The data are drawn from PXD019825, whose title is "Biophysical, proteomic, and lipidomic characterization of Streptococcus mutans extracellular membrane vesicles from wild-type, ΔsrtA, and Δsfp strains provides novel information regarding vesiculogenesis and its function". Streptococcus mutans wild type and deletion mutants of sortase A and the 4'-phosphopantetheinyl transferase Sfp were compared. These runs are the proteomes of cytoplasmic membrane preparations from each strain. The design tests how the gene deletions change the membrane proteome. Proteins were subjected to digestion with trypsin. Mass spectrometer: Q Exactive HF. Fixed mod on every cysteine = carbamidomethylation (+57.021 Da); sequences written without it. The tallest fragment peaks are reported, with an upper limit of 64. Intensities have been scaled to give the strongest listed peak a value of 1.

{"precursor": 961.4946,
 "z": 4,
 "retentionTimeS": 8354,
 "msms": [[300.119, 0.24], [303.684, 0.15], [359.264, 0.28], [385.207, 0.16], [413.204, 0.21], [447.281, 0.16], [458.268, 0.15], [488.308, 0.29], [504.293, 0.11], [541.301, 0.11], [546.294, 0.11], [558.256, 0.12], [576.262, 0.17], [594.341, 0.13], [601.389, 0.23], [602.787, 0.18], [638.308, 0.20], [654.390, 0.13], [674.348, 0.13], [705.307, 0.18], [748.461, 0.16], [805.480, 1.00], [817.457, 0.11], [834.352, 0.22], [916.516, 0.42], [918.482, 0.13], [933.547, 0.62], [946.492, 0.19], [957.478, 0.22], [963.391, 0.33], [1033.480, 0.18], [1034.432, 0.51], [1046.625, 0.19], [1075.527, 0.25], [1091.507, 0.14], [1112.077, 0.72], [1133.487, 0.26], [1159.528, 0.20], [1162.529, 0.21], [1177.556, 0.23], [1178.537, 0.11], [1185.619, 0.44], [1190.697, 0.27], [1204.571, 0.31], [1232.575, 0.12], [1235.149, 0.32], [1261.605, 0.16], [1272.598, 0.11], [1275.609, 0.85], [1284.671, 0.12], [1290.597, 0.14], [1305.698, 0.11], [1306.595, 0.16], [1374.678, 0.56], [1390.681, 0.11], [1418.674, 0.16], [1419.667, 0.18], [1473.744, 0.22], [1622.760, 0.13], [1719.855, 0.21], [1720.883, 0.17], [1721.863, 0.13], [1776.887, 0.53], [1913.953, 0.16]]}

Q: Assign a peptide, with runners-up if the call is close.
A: IKPSDIYEEEAVVFPVLHGPMGEDGSIQGFLEVLK
Reliability: very strong

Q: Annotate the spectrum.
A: 300.119 (PSD internal), 359.264 (y3), 413.204 (PSDI internal), 458.268 (y8-H2O++), 488.308 (y4), 504.293 (PVLHG internal), 541.301 (b5), 576.262 (PSDIY internal), 601.389 (y5), 602.787 (b10++), 638.308 (b11++), 654.390 (b6), 705.307 (PSDIYE internal), 748.461 (y6), 805.480 (y7), 817.457 (b7), 916.516 (y8-NH3), 933.547 (y8), 946.492 (b8), 957.478 (y18++), 1046.625 (y9), 1075.527 (b9), 1112.077 (y21++), 1185.619 (y22++), 1190.697 (y11), 1204.571 (b10), 1235.149 (y23++), 1275.609 (b11), 1284.671 (y24++), 1305.698 (y12), 1374.678 (b12), 1390.681 (b26-NH3++), 1473.744 (b13), 1719.855 (y16), 1776.887 (y17), 1913.953 (y18)

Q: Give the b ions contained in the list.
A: b5, b6, b7, b8, b9, b10, b11, b12 and b13.

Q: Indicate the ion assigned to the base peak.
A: mz=805.480; ion=y7; description=the last 7 residues (GFLEVLK), charge 1+

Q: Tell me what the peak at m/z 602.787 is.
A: Identity of m/z 602.787: b10++ - the first 10 residues (IKPSDIYEEE), charge 2+.

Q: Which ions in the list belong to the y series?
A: y3, y4, y5, y6, y7, y8, y9, y11, y12, y16, y17, y18, y21, y22, y23 and y24.